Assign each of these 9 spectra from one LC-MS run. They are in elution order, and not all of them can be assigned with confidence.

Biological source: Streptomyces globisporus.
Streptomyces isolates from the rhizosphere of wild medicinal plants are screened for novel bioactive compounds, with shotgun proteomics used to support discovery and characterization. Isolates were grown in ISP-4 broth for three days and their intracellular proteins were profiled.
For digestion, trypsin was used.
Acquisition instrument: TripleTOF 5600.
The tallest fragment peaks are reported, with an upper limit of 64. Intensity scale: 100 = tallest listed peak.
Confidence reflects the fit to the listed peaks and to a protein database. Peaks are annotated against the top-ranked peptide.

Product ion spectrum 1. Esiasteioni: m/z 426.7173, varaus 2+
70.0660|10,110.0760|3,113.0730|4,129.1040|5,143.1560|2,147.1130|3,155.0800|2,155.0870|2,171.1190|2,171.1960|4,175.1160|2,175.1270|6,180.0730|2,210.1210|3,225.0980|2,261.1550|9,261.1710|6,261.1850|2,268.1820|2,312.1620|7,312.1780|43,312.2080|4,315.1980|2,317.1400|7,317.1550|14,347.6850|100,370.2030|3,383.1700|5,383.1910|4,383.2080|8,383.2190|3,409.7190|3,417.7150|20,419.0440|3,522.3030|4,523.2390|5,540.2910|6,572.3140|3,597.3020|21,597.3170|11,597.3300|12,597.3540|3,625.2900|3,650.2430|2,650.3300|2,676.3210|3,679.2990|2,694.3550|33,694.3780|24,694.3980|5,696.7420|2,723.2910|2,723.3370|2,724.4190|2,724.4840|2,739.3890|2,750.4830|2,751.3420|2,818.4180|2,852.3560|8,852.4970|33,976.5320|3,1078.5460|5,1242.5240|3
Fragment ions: 70.0660 -> P immonium, 155.0800 -> PG internal, 175.1160 -> y1, 312.1780 -> y2, 347.6850 -> y6++, 383.1910 -> PGLD internal, 417.7150 -> precursor-H2O++, 540.2910 -> y4, 597.3170 -> y5, 694.3550 -> y6
Proposed sequence: GTPGLDHR
Conf.: 70%
Other possibilities: another sequence or form 30%

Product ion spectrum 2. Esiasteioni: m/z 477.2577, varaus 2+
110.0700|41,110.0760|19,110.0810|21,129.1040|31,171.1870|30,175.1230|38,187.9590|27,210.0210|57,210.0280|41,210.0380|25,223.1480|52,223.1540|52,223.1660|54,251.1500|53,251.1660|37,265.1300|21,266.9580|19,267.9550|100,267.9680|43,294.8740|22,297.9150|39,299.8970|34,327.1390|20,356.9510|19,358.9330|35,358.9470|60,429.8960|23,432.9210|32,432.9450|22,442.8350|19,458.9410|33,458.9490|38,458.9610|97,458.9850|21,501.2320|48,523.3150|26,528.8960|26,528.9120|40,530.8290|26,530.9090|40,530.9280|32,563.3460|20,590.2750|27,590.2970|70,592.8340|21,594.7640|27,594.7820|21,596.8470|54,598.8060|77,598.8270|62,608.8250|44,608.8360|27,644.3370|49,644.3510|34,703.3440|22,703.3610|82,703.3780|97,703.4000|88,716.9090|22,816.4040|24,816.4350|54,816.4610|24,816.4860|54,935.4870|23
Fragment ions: 110.0700 -> H immonium, 223.1540 -> a2, 251.1500 -> b2, 501.2320 -> y4-H2O, 590.2970 -> y5, 703.3780 -> y6, 816.4610 -> y7
Proposed sequence: HLIAQESR
Conf.: 55%
Other possibilities: another sequence or form 45%

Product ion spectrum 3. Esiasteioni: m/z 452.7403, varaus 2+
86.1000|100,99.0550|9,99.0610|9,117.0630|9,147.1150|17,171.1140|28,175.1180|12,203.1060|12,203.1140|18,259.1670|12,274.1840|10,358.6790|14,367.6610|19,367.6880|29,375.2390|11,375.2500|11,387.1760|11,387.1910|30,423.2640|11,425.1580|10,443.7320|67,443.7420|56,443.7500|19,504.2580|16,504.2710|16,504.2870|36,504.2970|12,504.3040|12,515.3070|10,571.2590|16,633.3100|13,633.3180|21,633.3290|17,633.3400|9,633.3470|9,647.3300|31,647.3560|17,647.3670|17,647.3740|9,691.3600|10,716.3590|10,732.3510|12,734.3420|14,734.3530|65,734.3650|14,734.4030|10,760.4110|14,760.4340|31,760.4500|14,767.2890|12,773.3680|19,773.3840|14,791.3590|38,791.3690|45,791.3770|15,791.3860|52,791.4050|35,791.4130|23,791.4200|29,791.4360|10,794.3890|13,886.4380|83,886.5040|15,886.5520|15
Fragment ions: 171.1140 -> b2, 175.1180 -> y1, 274.1840 -> y2, 358.6790 -> y6-H2O++, 367.6880 -> y6++, 375.2390 -> y3, 387.1910 -> y7-H2O++, 443.7320 -> precursor-H2O++, 504.2710 -> y4, 633.3180 -> y5, 716.3590 -> y6-H2O, 734.3650 -> y6, 773.3840 -> y7-H2O, 791.3860 -> y7
Proposed sequence: LGTEETVR
Conf.: 98%

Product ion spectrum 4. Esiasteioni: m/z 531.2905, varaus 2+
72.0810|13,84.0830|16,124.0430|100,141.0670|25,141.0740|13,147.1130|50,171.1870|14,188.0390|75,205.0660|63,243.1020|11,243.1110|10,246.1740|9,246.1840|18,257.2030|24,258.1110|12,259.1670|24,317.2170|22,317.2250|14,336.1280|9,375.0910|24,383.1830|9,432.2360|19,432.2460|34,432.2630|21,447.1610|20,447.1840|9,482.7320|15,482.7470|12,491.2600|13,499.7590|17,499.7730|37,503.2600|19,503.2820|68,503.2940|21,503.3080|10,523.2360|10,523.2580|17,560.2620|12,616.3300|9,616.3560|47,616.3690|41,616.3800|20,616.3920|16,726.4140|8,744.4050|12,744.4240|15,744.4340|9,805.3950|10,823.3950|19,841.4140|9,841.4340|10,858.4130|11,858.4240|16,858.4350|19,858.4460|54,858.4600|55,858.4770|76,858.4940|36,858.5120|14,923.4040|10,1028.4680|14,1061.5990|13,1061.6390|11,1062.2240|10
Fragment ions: no ion series assigned
Proposed sequence: unidentified
Seems to contain ions of: GM[+15.9949]NQLADAVK, 2+, precursor 531.77. Ions: 147.1130 -> y1, 205.0660 -> b2, 317.2170 -> y3, 432.2460 -> y4, 503.2820 -> y5, 616.3690 -> y6, 744.4240 -> y7

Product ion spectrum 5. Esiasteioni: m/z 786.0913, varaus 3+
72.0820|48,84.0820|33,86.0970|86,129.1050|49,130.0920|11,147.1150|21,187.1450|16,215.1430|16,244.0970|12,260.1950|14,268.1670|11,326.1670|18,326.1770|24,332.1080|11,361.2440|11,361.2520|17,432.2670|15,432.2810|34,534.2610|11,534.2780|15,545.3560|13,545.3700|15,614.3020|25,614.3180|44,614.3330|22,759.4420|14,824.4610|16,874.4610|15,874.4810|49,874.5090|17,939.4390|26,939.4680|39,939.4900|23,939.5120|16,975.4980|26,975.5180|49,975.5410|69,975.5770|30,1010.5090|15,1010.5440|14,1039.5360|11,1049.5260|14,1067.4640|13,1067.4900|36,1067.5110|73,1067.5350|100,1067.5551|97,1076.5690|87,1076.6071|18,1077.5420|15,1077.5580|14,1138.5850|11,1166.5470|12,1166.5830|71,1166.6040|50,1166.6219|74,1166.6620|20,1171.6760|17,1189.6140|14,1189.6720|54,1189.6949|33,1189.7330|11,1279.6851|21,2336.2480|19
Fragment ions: 72.0820 -> V immonium, 84.0820 -> K-NH3 immonium, 86.0970 -> L/I immonium, 147.1150 -> y1, 260.1950 -> y2, 332.1080 -> TDD internal, 361.2440 -> y3, 432.2810 -> y4, 534.2780 -> b11++, 545.3700 -> y5, 614.3180 -> b6, 824.4610 -> b8, 874.4810 -> y8, 939.4680 -> b9, 975.5410 -> y9, 1010.5090 -> b10, 1039.5360 -> b21-H2O++, 1049.5260 -> b11-H2O, 1067.5350 -> b11, 1076.5690 -> y10, 1166.6040 -> b12, 1171.6760 -> y11-H2O, 1189.6720 -> y11, 1279.6851 -> b13
Proposed sequence: KLGADEPLDAGVLTTDDVIATIK with an M+1 precursor
Conf.: 90%

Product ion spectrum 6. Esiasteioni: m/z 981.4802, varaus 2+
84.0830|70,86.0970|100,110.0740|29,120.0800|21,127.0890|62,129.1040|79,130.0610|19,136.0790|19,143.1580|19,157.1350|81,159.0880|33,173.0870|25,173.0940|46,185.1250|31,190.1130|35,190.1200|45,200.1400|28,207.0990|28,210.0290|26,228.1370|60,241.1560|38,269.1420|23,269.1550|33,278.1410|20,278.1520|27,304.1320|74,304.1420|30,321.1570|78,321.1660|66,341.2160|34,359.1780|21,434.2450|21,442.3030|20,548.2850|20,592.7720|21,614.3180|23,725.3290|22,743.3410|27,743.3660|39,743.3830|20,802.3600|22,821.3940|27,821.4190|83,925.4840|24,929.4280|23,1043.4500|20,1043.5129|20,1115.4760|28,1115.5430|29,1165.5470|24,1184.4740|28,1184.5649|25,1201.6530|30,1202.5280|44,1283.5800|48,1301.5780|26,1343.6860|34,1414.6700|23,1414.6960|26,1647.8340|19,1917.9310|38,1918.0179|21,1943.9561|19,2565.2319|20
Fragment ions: no ion series assigned
Proposed sequence: unidentified

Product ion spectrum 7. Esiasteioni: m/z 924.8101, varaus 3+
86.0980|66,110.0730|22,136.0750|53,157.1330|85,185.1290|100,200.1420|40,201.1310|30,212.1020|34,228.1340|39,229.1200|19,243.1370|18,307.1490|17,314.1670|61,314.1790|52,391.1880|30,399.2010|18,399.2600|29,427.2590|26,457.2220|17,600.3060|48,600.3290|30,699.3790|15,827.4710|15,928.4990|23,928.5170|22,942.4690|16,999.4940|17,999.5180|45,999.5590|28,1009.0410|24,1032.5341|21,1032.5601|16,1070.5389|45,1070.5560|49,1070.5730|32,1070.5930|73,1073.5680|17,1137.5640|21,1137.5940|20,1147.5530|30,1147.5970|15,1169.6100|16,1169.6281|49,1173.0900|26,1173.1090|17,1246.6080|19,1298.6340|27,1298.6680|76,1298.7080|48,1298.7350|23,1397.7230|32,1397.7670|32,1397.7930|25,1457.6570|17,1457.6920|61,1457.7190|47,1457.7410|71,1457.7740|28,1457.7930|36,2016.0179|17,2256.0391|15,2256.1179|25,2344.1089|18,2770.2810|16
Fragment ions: no ion series assigned
Proposed sequence: unidentified

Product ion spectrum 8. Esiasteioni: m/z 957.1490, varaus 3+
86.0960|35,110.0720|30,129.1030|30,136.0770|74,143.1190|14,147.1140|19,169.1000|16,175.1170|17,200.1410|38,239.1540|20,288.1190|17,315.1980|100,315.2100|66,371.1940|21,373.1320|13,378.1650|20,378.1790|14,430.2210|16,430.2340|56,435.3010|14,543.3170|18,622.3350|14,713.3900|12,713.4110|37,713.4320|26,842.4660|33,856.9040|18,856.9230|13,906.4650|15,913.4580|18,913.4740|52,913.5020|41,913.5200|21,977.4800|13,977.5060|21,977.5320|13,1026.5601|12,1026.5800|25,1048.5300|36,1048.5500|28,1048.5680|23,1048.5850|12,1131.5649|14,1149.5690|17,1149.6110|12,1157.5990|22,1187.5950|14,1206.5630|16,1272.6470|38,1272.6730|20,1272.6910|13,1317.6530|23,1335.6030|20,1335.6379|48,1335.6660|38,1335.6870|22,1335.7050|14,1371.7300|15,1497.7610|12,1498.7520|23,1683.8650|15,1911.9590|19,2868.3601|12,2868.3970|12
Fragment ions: no ion series assigned
Proposed sequence: not identified

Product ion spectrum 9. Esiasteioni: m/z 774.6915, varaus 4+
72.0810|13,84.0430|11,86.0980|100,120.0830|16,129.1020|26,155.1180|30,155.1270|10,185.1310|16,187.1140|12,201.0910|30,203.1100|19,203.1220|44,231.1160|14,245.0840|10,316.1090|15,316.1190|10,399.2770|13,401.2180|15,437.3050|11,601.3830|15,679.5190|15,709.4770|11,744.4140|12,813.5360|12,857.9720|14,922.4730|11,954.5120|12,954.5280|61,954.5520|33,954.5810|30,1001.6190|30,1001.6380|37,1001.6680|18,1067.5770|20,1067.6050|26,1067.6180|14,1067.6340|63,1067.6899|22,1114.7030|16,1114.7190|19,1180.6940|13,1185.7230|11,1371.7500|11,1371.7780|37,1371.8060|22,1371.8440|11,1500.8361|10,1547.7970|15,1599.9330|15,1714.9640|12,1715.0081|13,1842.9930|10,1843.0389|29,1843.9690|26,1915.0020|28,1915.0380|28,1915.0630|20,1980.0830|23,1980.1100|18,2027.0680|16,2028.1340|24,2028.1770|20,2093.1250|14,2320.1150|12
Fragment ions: no ion series assigned
Proposed sequence: none found
Seems to contain ions of: VMQSGKPLLIIAEDVEGEALSTLVVNKIK, 4+, precursor 774.44. Ions: 231.1160 -> b2, 1001.6380 -> y9, 1067.6340 -> b10, 1114.7190 -> y10, 1599.9330 -> y15, 1714.9640 -> y16, 1915.0380 -> y18, 2028.1340 -> y19